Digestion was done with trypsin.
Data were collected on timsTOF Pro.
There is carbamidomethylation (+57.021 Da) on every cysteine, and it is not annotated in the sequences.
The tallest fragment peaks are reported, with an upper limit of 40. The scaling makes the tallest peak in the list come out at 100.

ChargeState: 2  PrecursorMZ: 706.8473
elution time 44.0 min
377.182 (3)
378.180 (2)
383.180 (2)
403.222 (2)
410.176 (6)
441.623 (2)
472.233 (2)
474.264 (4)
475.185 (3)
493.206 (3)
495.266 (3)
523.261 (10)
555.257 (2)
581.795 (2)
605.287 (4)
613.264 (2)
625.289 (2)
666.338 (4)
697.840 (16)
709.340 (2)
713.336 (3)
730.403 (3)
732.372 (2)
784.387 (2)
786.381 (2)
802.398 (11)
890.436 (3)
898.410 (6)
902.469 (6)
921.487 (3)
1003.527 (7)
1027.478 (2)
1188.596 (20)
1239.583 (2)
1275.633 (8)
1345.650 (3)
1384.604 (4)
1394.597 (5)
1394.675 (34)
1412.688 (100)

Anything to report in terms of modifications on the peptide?
The answer is no.

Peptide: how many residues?
Number of residues: 12.

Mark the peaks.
[(377.182, "y3"), (605.287, "y5"), (890.436, "y7"), (1003.527, "y8"), (1188.596, "y10"), (1275.633, "y11"), (410.176, "b4"), (523.261, "b5"), (709.340, "b6"), (921.487, "b8"), (495.266, "a5"), (697.840, "parent-H2O^2+"), (1412.688, "parent")]

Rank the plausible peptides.
HSGQIWVLDSDR, probability 99%

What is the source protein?
NEL-like protein 2 (nell2a, A0A6P6JDM1, Carassius auratus), residues 647 to 658 (not unique: other genes encoding it, 22).

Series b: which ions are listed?
b4, b5, b6 and b8.

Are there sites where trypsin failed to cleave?
No missed cleavages.